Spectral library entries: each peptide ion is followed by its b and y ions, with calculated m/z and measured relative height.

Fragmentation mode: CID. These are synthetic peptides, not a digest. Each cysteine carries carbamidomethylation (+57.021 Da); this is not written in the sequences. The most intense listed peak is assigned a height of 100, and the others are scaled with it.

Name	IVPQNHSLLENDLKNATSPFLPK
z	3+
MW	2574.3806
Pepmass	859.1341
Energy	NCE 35
244.166 (1.3) <y(2)>
301.189 (0.6) <y(5)^2+>
310.213 (1.0) <b(3)>
345.190 (1.6) <b(6)^2+>
357.250 (1.3) <y(3)>
388.706 (0.7) <b(7)^2+>
395.229 (1.4) <y(7)^2+>
438.271 (1.9) <b(4)>
445.248 (1.7) <b(8)^2+>
504.318 (2.5) <y(4)>
551.816 (1.6) <y(10)^2+>
552.314 (3.7) <b(5)>
566.311 (2.9) <b(10)^2+>
601.371 (4.8) <y(5)>
608.358 (14.1) <y(11)^2+>
623.333 (1.4) <b(11)^2+>
665.872 (4.7) <y(12)^2+>
680.846 (4.6) <b(12)^2+>
688.403 (5.8) <y(6)>
689.373 (5.0) <b(6)>
722.893 (9.7) <y(13)^2+>
737.388 (6.2) <b(13)^2+>
776.405 (5.1) <b(7)>
787.415 (10.0) <y(14)^2+>
801.436 (6.5) <b(14)^2+>
843.957 (11.9) <y(15)^2+>
858.457 (0.1) <b(15)^2+>
860.488 (0.7) <y(8)>
889.489 (3.2) <b(8)>
893.976 (3.1) <b(16)^2+>
900.499 (3.0) <y(16)^2+>
944.015 (5.2) <y(17)^2+>
944.500 (7.9) <b(17)^2+>
974.531 (23.6) <y(9)>
988.016 (4.9) <b(18)^2+>
1002.573 (14.5) <b(9)>
1012.544 (8.7) <y(18)^2+>
1036.542 (3.8) <b(19)^2+>
1069.566 (13.1) <y(19)^2+>
1102.625 (7.1) <y(10)>
1131.616 (5.0) <b(10)>
1133.595 (4.9) <y(20)^2+>
1166.618 (4.6) <b(21)^2+>
1182.121 (100.0) <y(21)^2+>
1215.145 (2.5) <b(22)^2+>
1215.710 (3.0) <y(11)>
1231.656 (0.9) <y(22)^2+>
1245.659 (1.5) <b(11)>
1330.737 (1.8) <y(12)>
1360.686 (3.8) <b(12)>
1444.779 (0.6) <y(13)>
1473.770 (2.9) <b(13)>
1573.822 (0.4) <y(14)>
1601.865 (0.4) <b(14)>
1686.906 (0.4) <y(15)>
1799.990 (0.3) <y(16)>
1887.992 (0.1) <b(17)>
END

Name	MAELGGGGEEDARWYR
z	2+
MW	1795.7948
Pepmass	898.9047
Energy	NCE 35
332.127 (3.8) <b(3)>
338.182 (1.9) <y(2)>
445.212 (4.4) <b(4)>
502.233 (1.7) <b(5)>
524.262 (7.8) <y(3)>
559.254 (2.3) <b(6)>
591.270 (3.3) <y(9)^2+>
616.276 (2.8) <b(7)>
619.781 (3.6) <y(10)^2+>
637.278 (3.6) <b(13)^2+>
648.292 (5.1) <y(11)^2+>
673.297 (4.4) <b(8)>
676.803 (6.4) <y(12)^2+>
680.363 (4.7) <y(4)>
730.317 (3.0) <b(14)^2+>
733.345 (38.2) <y(13)^2+>
751.400 (56.4) <y(5)>
797.866 (10.4) <y(14)^2+>
802.340 (7.9) <b(9)>
811.849 (6.3) <b(15)^2+>
833.384 (13.1) <y(15)^2+>
866.427 (100.0) <y(6)>
931.383 (2.4) <b(10)>
995.469 (8.5) <y(7)>
1046.410 (16.1) <b(11)>
1117.447 (2.8) <b(12)>
1124.512 (1.9) <y(8)>
1181.533 (2.1) <y(9)>
1238.555 (2.9) <y(10)>
1273.548 (6.6) <b(13)>
1295.576 (2.8) <y(11)>
1352.598 (4.4) <y(12)>
1459.627 (2.7) <b(14)>
1465.682 (1.4) <y(13)>
1594.724 (3.4) <y(14)>
1622.690 (10.9) <b(15)>
END

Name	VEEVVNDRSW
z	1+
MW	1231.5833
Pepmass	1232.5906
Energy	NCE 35
358.161 (3.5) <b(3)>
448.230 (74.0) <y(3)>
457.229 (10.2) <b(4)>
556.298 (4.1) <b(5)>
563.257 (3.6) <y(4)>
670.341 (1.5) <b(6)>
677.300 (5.4) <y(5)>
776.369 (6.1) <y(6)>
785.368 (3.9) <b(7)>
875.437 (91.4) <y(7)>
941.469 (54.2) <b(8)>
1004.480 (100.0) <y(8)>
1028.501 (21.4) <b(9)>
1133.522 (2.0) <y(9)>
END

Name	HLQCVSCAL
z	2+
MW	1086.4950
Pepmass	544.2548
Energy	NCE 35
203.139 (5.7) <y(2)>
251.150 (2.2) <b(2)>
270.123 (0.3) <b(4)^2+>
319.658 (1.7) <b(5)^2+>
363.170 (14.2) <y(3)>
363.174 (14.2) <b(6)^2+>
379.209 (3.4) <b(3)>
443.189 (4.6) <b(7)^2+>
450.202 (39.1) <y(4)>
478.707 (100.0) <b(8)^2+>
539.240 (0.1) <b(4)>
549.270 (0.8) <y(5)>
638.308 (56.7) <b(5)>
709.301 (5.3) <y(6)>
725.340 (18.8) <b(6)>
837.359 (0.4) <y(7)>
885.371 (19.8) <b(7)>
950.443 (0.1) <y(8)>
956.408 (16.4) <b(8)>
END

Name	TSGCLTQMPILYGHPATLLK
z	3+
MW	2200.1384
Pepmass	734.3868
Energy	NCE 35
246.108 (0.5) <b(3)>
260.197 (0.8) <y(2)>
273.186 (0.1) <y(5)^2+>
321.713 (0.2) <y(6)^2+>
373.281 (0.7) <y(3)>
390.242 (1.1) <y(7)^2+>
406.139 (3.6) <b(4)>
474.329 (1.5) <y(4)>
500.285 (2.0) <y(9)^2+>
519.223 (6.7) <b(5)>
545.366 (0.6) <y(5)>
556.827 (3.5) <y(10)^2+>
613.369 (0.7) <y(11)^2+>
620.271 (3.1) <b(6)>
642.419 (7.1) <y(6)>
661.895 (24.8) <y(12)^2+>
727.415 (16.7) <y(13)^2+>
748.329 (1.2) <b(7)>
779.477 (2.4) <y(7)>
780.371 (2.5) <b(14)^2+>
791.445 (29.5) <y(14)^2+>
836.499 (7.3) <y(8)>
841.969 (100.0) <y(15)^2+>
864.416 (0.7) <b(16)^2+>
879.370 (3.9) <b(8)>
898.511 (52.5) <y(16)^2+>
914.940 (1.0) <b(17)^2+>
971.482 (0.6) <b(18)^2+>
976.423 (0.5) <b(9)>
978.526 (13.5) <y(17)^2+>
999.562 (5.4) <y(9)>
1007.037 (23.4) <y(18)^2+>
1028.024 (0.9) <b(19)^2+>
1050.553 (1.9) <y(19)^2+>
1089.507 (1.4) <b(10)>
1112.646 (2.6) <y(10)>
1202.591 (1.1) <b(11)>
1225.730 (0.3) <y(11)>
1322.783 (4.0) <y(12)>
1422.676 (0.3) <b(13)>
1453.824 (0.6) <y(13)>
1559.734 (0.1) <b(14)>
1682.930 (0.2) <y(15)>
END

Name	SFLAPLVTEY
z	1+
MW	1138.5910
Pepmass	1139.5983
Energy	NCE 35
348.192 (1.3) <b(3)>
412.171 (1.6) <y(3)>
419.229 (2.6) <b(4)>
511.240 (1.8) <y(4)>
516.282 (1.2) <b(5)>
624.324 (0.3) <y(5)>
629.366 (11.2) <b(6)>
721.377 (100.0) <y(6)>
728.434 (53.6) <b(7)>
792.414 (26.1) <y(7)>
829.482 (19.3) <b(8)>
905.498 (7.8) <y(8)>
958.524 (51.4) <b(9)>
1052.566 (0.4) <y(9)>
END

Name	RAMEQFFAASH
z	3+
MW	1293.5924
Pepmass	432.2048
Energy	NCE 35
156.077 (27.0) <y(1)>
180.097 (0.2) <b(3)^2+>
193.095 (2.4) <y(4)^2+>
228.146 (0.9) <b(2)>
243.109 (2.8) <y(2)>
266.629 (39.2) <y(5)^2+>
308.647 (23.3) <b(5)^2+>
314.146 (21.0) <y(3)>
340.164 (15.5) <y(6)^2+>
359.186 (12.4) <b(3)>
382.181 (52.5) <b(6)^2+>
385.183 (63.0) <y(4)>
404.193 (100.0) <y(7)^2+>
455.716 (35.5) <b(7)^2+>
488.229 (10.6) <b(4)>
491.234 (25.9) <b(8)^2+>
526.753 (6.6) <b(9)^2+>
532.251 (66.2) <y(5)>
534.234 (5.1) <y(9)^2+>
569.753 (20.7) <y(10)^2+>
570.269 (22.8) <b(10)^2+>
616.287 (39.0) <b(5)>
679.320 (17.9) <y(6)>
763.356 (28.9) <b(6)>
910.424 (1.0) <b(7)>
981.461 (0.1) <b(8)>
END

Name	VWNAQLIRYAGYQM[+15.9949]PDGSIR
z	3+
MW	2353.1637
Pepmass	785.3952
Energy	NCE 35
274.145 (0.3) <y(5)^2+>
286.155 (3.7) <b(2)>
288.203 (2.4) <y(2)>
322.672 (3.0) <y(6)^2+>
375.235 (1.1) <y(3)>
396.189 (2.3) <y(7)^2+>
400.198 (2.2) <b(3)>
432.257 (6.7) <y(4)>
460.219 (6.8) <y(8)^2+>
471.235 (3.2) <b(4)>
491.285 (3.9) <b(8)^2+>
541.750 (12.8) <y(9)^2+>
547.283 (2.9) <y(5)>
570.261 (10.2) <y(10)^2+>
572.817 (8.8) <b(9)^2+>
599.294 (3.2) <b(5)>
605.780 (4.7) <y(11)^2+>
608.335 (16.8) <b(10)^2+>
636.846 (10.3) <b(11)^2+>
644.336 (91.9) <y(6)>
687.311 (4.9) <y(12)^2+>
712.378 (5.0) <b(6)>
718.378 (34.9) <b(12)^2+>
765.362 (18.7) <y(13)^2+>
782.407 (0.1) <b(13)^2+>
791.372 (7.8) <y(7)>
821.904 (12.7) <y(14)^2+>
825.462 (5.1) <b(7)>
855.925 (100.0) <b(14)^2+>
878.446 (11.7) <y(15)^2+>
904.451 (1.6) <b(15)^2+>
919.430 (21.2) <y(8)>
942.475 (12.8) <y(16)^2+>
961.965 (2.5) <b(16)^2+>
977.994 (27.0) <y(17)^2+>
981.563 (6.2) <b(8)>
1033.991 (1.6) <b(18)^2+>
1035.015 (22.8) <y(18)^2+>
1082.494 (7.7) <y(9)>
1128.055 (1.8) <y(19)^2+>
1139.515 (22.7) <y(10)>
1144.626 (3.2) <b(9)>
1210.552 (1.5) <y(11)>
1215.663 (18.8) <b(10)>
1272.685 (10.3) <b(11)>
1373.615 (1.1) <y(12)>
1435.748 (5.6) <b(12)>
1563.807 (1.7) <b(13)>
1710.842 (0.5) <b(14)>
END

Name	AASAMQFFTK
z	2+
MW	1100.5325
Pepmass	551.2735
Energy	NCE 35
230.114 (3.0) <b(3)>
248.160 (5.3) <y(2)>
301.151 (3.1) <b(4)>
395.229 (8.2) <y(3)>
401.202 (1.8) <y(6)^2+>
432.191 (5.6) <b(5)>
436.720 (0.5) <y(7)^2+>
480.236 (28.0) <y(8)^2+>
515.755 (2.8) <y(9)^2+>
542.297 (100.0) <y(4)>
560.250 (2.4) <b(6)>
670.356 (15.2) <y(5)>
707.318 (4.2) <b(7)>
801.396 (22.2) <y(6)>
854.387 (6.7) <b(8)>
872.433 (7.9) <y(7)>
955.434 (5.1) <b(9)>
959.466 (21.6) <y(8)>
1030.503 (0.2) <y(9)>
END

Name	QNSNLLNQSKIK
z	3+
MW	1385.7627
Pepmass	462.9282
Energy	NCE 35
147.113 (3.3) <y(1)>
238.166 (1.2) <y(4)^2+>
243.109 (5.2) <b(2)>
260.197 (4.8) <y(2)>
302.195 (4.9) <y(5)^2+>
330.141 (1.5) <b(3)>
359.216 (64.4) <y(6)^2+>
388.292 (2.0) <y(3)>
415.758 (100.0) <y(7)^2+>
444.184 (7.7) <b(4)>
472.300 (18.7) <y(8)^2+>
475.324 (10.2) <y(4)>
529.322 (16.1) <y(9)^2+>
557.268 (11.5) <b(5)>
564.294 (10.3) <b(10)^2+>
572.838 (60.8) <y(10)^2+>
603.382 (10.7) <y(5)>
629.859 (52.8) <y(11)^2+>
670.352 (3.4) <b(6)>
717.425 (23.3) <y(6)>
784.395 (0.3) <b(7)>
830.509 (1.6) <y(7)>
912.453 (0.4) <b(8)>
999.485 (0.2) <b(9)>
END